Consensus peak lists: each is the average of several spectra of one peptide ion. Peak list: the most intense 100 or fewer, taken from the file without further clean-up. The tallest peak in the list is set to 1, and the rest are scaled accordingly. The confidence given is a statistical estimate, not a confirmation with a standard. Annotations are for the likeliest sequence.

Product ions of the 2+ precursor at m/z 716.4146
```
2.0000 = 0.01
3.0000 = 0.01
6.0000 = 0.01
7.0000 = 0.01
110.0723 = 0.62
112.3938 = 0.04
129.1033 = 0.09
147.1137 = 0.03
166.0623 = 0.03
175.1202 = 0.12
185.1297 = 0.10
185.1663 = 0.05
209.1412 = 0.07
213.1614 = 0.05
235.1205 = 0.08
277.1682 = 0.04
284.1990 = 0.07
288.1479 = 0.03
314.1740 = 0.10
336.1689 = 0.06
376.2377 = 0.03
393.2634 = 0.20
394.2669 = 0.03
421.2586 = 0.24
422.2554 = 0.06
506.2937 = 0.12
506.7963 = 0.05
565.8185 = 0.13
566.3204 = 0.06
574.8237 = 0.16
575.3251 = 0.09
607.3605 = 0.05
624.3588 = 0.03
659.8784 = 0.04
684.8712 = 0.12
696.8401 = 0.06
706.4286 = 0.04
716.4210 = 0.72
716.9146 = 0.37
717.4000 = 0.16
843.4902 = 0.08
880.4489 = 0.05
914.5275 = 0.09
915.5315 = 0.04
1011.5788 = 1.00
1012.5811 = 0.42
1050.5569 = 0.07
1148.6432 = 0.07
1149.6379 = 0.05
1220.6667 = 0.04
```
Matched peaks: y1+ +R 175.1202, y5+ 607.3605, y6+ +V 706.4286, y7+ +H 843.4902, y8+ +A 914.5275, y9+ +P 1011.5788, y9++ 506.2937, y10+ +H 1148.6432, y10++ 574.8237, y11++ +V 624.3588, y12++ +A 659.8784, b2+ +IA 185.1297, b3+ +V 284.1990, b4+ +H 421.2586, a4+ 393.2634, prec++ 716.4210, internal-HP 235.1205, immonium H 110.0723, a4+ 13C 394.2669, b4+ 13C 422.2554, y9++ 13C 506.7963, y10++ 13C 575.3251, prec++ 13C 716.9146, y8+ 13C 915.5315, y9+ 13C 1012.5811, y10+ 13C 1149.6379
Rank 1: IAVHPAHVYVAVR
Reliability: confident, 99%
Formula: C67H106N20O15 | Order not shown by the fragments: Y9-V12

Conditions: The sample was sourced from Escherichia coli. Fragmented using HCD.